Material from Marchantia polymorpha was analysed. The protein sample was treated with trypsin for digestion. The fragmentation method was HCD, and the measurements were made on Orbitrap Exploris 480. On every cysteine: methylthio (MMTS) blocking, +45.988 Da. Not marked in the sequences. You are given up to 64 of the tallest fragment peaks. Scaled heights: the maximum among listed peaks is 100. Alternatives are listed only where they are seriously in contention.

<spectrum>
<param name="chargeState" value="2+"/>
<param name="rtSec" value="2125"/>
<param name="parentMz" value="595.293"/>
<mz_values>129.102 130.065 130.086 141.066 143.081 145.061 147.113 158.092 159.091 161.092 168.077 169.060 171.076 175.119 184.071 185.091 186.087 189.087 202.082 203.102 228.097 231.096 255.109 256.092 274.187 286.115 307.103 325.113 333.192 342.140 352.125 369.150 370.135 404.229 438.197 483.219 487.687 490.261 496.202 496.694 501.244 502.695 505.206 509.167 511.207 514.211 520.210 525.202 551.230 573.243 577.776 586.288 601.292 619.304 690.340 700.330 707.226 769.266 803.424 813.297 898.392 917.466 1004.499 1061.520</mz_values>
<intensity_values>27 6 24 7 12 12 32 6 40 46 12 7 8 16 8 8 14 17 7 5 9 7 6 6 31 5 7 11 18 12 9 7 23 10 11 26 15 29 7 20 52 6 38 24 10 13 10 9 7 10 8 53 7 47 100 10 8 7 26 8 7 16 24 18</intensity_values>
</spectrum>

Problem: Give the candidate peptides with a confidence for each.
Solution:
1. QGSNLAESEVR, probability 99%

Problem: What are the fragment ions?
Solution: 175.119: y1; 274.187: y2; 490.261: y4; 619.304: y5; 690.340: y6; 803.424: y7; 917.466: y8; 1004.499: y9; 1061.520: y10; 186.087: b2; 700.330: b7; 601.292: y5-H2O; 168.077: b2-H2O; 169.060: b2-NH3; 255.109: b3-H2O; 256.092: b3-NH3; 369.150: b4-H2O; 370.135: b4-NH3; 483.219: b5-NH3; 898.392: b9-H2O; 158.092: a2; 586.288: precursor-H2O++; 145.061: int. GS; 184.071: int. SN-H2O; 202.082: int. SN

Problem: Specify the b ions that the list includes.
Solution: b2 and b7.

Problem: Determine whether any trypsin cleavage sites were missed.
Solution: It has none.

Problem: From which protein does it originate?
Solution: non-specific serine/threonine protein kinase (AXG93_4530s1170, A0A176VW93), residues 414 to 424 (other genes whose proteins hold it: 1).

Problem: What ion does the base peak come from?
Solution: m/z 690.340 corresponds to y6, i.e. the last 6 residues (AESEVR), charge 1+.